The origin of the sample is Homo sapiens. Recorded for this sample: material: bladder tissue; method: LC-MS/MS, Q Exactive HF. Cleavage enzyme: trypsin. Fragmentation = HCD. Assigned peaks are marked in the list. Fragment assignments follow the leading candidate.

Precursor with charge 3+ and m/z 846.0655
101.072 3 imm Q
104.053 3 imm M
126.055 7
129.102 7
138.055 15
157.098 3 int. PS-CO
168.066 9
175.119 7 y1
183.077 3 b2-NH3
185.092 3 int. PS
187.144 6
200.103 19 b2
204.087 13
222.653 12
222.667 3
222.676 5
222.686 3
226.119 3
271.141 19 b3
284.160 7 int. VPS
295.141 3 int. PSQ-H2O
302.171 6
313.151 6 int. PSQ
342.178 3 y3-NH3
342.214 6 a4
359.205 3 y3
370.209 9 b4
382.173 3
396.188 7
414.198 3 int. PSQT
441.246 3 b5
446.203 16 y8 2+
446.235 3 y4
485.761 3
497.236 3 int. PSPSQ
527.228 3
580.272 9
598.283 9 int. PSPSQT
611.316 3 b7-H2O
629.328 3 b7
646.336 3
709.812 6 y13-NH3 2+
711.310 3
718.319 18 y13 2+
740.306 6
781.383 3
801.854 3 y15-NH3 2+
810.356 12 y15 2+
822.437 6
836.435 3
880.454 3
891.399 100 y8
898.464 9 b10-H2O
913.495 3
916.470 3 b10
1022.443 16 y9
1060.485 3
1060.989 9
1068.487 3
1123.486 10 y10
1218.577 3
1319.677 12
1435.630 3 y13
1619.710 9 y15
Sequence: AQAVASTSTVPSPSQTMPSC[Carbamidomethyl]TSPSR via the M+1 peak
Chance of being right: 90%
Also possible: n/a
Chemical formula: C102H171N31O40S2
Monoisotopic mass: 2534.1741 Da
Bond coverage: 13 of 24
From protein: AN1-type zinc finger protein 2B (ZFAND2B, Q8WV99)
Protein's organism: Homo sapiens
Order not shown by the fragments: A1-Q2, S6-T7, S8-V10, P11-S12, P13-Q15, P18-T21, P23-S24